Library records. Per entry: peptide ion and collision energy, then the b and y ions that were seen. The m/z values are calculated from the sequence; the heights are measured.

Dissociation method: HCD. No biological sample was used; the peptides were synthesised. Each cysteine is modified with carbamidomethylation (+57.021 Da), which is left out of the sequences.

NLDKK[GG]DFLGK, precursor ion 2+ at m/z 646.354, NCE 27
147.11 200 y1
204.13 999 y2
228.13 430 b2
317.22 220 y3
343.16 140 b3
464.29 539 y4
471.26 50 b4
475.28 260 y7++
532.79 679 y8++
544.79 60 b8++
573.30 60 b9++
579.31 200 y5
589.33 859 y9++
713.39 140 b5
821.45 420 y6
828.42 470 b6
949.55 340 y7
975.49 220 b7
1064.57 979 y8
1088.57 679 b8
1145.59 230 b9

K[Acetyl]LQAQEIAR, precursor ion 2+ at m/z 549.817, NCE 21
175.12 70 y1
246.16 130 y2
284.20 500 b2
359.24 50 y3
408.22 60 y7++
412.26 220 b3
483.29 90 b4
488.28 110 y4
611.35 60 b5
616.34 160 y5
687.38 390 y6
740.39 40 b6
815.44 999 y7
853.48 70 b7
924.51 40 b8
928.52 90 y8

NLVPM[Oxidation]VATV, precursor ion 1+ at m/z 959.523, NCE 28
228.13 50 b2
327.20 60 b3
571.29 20 b5
633.33 999 y6
670.36 30 b6
732.40 40 y7
741.40 30 b7
842.44 20 b8

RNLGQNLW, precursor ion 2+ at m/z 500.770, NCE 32
205.10 340 y1
221.13 20 b4++
271.15 60 b2
285.16 40 b5++
318.18 60 y2
342.18 50 b6++
384.24 130 b3
398.72 70 b7++
441.26 100 b4
569.32 290 b5
683.36 999 b6
796.44 410 b7

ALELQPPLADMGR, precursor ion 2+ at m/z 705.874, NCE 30
175.12 20 y1
185.13 200 b2
314.17 300 b3
363.18 60 y3
380.19 20 y7++
427.26 90 b4
428.72 190 y8++
478.21 20 y4
549.24 20 y5
555.31 40 b5
613.81 20 y11++
662.33 10 y6
759.38 80 y7
856.43 999 y8
984.49 100 y9
1097.58 40 y10
1226.62 20 y11

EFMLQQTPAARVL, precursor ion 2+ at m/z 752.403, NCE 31
132.10 100 y1
277.12 639 b2
313.70 50 y6++
387.27 130 y3
408.16 460 b3
458.31 70 y4
521.24 90 b4
626.40 999 y6
727.45 569 y7
855.50 679 y8
983.56 589 y9
1096.65 290 y10
1227.69 80 y11

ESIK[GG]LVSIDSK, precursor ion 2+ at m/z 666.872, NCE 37
147.11 200 y1
217.08 160 b2
234.14 999 y2
330.17 20 b3
349.17 599 y3
462.26 210 y4
502.29 70 y8++
549.29 929 y5
558.83 40 y9++
572.30 30 b4
648.36 609 y6
685.39 20 b5
761.44 579 y7
1003.58 170 y8
1116.66 20 y9

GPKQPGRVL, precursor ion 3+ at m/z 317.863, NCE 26
132.10 86 y1
155.08 173 b2
206.12 49 b4++
231.17 37 y2
271.18 728 y5++
283.18 210 b3
361.21 99 b7++
387.27 148 y3
399.25 74 y7++
410.74 25 b8++
411.24 469 b4
444.29 999 y4
447.78 25 y8++
541.35 888 y5
669.40 37 y6

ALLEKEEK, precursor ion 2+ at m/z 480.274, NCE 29
147.11 160 y1
185.13 420 b2
276.16 160 y2
298.21 80 b3
331.67 20 y5++
388.21 480 y6++
405.20 40 y3
444.76 320 y7++
533.29 160 y4
662.34 350 y5
684.39 80 b6
775.42 999 y6
813.44 40 b7
888.50 30 y7

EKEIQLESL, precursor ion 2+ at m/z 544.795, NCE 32
132.10 529 y1
219.13 999 y2
258.14 90 b2
314.67 10 b5++
348.18 40 y3
387.19 150 b3
461.26 30 y4
500.27 120 b4
589.32 20 y5
628.33 150 b5
741.41 120 b6
870.46 100 b7
957.49 50 b8

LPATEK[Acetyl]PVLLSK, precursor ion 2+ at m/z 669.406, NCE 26
147.11 40 y1
211.14 120 b2
234.14 150 y2
282.18 90 b3
347.23 80 y3
383.23 40 b4
439.75 20 b8++
460.31 40 y4
496.29 20 b9++
512.27 40 b5
528.82 40 y9++
564.34 30 y10++
612.86 999 y11++
656.43 200 y6
682.38 80 b6
826.54 110 y7
878.50 50 b8
955.58 100 y8
991.58 80 b9
1056.63 170 y9
1104.67 60 b10
1127.67 210 y10
1191.70 10 b11
1224.72 40 y11